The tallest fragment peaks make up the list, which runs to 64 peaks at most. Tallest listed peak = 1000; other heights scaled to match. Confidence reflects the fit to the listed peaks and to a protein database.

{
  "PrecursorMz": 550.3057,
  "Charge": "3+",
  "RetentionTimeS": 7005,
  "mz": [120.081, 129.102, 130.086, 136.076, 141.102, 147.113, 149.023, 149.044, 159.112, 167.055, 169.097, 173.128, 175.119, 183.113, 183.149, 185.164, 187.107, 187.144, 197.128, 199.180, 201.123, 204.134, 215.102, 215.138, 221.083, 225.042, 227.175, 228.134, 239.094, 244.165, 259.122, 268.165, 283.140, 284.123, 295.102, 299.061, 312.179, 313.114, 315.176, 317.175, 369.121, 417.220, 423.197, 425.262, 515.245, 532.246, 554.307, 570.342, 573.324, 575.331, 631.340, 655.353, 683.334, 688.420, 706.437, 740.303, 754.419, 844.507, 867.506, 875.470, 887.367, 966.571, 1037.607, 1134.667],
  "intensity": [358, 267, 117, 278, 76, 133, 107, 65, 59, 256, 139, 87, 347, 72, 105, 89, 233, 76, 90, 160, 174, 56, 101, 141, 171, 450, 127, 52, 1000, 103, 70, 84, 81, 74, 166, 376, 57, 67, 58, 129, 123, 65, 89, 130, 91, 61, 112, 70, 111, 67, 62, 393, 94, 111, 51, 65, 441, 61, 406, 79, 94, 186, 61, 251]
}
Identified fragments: 175.119 y1, 187.107 a2, 215.102 b2, 268.165 int PAV, 283.140 int NPA, 284.123 b3-H2O, 312.179 y2, 425.262 y3, 515.245 b5, 554.307 y4, 655.353 y5, 683.334 b7, 754.419 y6, 867.506 y7, 966.571 y8, 1037.607 y9, 1134.667 y10
Proposed peptides:
1. VN(+0.98)SVNPAVIVTELHR [high]
2. VNSVN(+0.98)PAVIVTELHR [very low]
Chemical formula: C72H121N21O23; Monoisotopic mass: 1647.8944 Da; Error: +0.5 ppm; Matched intensity: 32%; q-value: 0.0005; Protein's organism: Schistosoma mansoni

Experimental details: Source species: Schistosoma mansoni. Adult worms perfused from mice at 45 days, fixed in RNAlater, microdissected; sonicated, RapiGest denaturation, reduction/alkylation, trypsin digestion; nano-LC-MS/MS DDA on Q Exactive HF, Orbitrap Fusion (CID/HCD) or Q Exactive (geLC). Sample conditions: material: male head; time: adult, 45 days after mouse infection; sex: male. Protease used: trypsin.